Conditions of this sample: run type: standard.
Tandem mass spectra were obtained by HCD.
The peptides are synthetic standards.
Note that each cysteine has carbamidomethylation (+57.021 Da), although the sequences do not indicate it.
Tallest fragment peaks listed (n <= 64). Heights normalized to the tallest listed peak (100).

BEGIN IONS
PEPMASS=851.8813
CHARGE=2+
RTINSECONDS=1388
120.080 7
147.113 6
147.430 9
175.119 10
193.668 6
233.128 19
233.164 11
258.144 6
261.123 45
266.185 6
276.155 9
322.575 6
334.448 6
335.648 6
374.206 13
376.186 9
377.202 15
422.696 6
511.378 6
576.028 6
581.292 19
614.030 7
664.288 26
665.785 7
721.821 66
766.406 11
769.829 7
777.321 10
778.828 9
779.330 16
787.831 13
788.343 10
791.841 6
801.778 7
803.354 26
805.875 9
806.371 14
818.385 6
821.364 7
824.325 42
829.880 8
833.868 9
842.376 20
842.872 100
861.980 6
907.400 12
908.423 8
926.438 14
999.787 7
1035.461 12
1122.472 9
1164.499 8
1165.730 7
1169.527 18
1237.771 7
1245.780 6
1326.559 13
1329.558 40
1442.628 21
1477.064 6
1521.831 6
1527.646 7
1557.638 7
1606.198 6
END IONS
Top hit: PYICNECGKGFTEK
ID confidence: 0.99
Mods: only the fixed ones; Molecular formula: C73H111N19O24S2; Calculated mass: 1701.7491 Da; Matched intensity: 57%; Neutral mass: 1701.748 Da; Order taken from the database: N5-E6, G8-K9, G10-F11
Fragment annotation:
147.113	y1
276.155	y2
377.202	y3
581.292	y5
766.406	y7
926.438	y8
1169.527	y10
1329.558	y11
1442.628	y12
721.821	y12²⁺
803.354	y13²⁺
261.123	b2
374.206	b3
777.321	b6
1122.472	b9
1326.559	b11
778.828	b13²⁺
258.144	y2-H2O
908.423	y8-H2O
769.829	b13-H2O²⁺
233.128	a2
842.872	prec-H2O²⁺
120.080	immonium F
779.330	b13²⁺ 13C